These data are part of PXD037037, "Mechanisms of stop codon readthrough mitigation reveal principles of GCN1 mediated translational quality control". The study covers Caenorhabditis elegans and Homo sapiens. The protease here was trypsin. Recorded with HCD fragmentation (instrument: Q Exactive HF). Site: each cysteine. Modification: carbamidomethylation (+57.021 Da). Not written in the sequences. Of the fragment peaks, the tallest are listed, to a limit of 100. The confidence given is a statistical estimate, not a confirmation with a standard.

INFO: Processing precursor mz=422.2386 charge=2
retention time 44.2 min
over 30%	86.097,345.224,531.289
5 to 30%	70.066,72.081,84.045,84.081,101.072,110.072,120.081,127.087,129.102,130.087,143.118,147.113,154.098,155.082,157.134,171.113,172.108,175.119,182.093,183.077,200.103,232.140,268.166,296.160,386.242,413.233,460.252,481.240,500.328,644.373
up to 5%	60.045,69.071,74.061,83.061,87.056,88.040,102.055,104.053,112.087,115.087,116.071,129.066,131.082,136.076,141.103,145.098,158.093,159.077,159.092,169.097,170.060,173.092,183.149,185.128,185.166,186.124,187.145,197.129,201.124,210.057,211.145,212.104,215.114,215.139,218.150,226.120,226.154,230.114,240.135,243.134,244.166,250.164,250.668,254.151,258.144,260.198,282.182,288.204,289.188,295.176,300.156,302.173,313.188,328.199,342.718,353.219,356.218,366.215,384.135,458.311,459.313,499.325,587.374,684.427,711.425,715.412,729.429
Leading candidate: QAIADIGR (confidence 0.99)
Modified residues: none; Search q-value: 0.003; Order not shown by the fragments: none
Annotated peaks:
ion	m/z
y1 +R	175.119
y2 +G	232.140
y3 +I	345.224
y4 +D	460.252
y5 +A	531.289
y6 +I	644.373
y7 +A	715.412
b2 +QA	200.103
b3 +I	313.188
y1-NH3	158.093
y2-NH3	215.114
y3-NH3	328.199
b2-H2O	182.093
b2-NH3	183.077
b3-H2O	295.176
b3-NH3	296.160
b4-H2O	366.215
b5-H2O	481.240
a1	101.072
a2	172.108
precursor-H2O²⁺	413.233
internal IG-CO	143.118
internal AI-CO	157.134
internal IG	171.113
internal AI	185.128
internal IAD	300.156
imm(Q-NH3)	84.045
imm(L/I)	86.097
imm(D)	88.040
imm(R-NH3)	112.087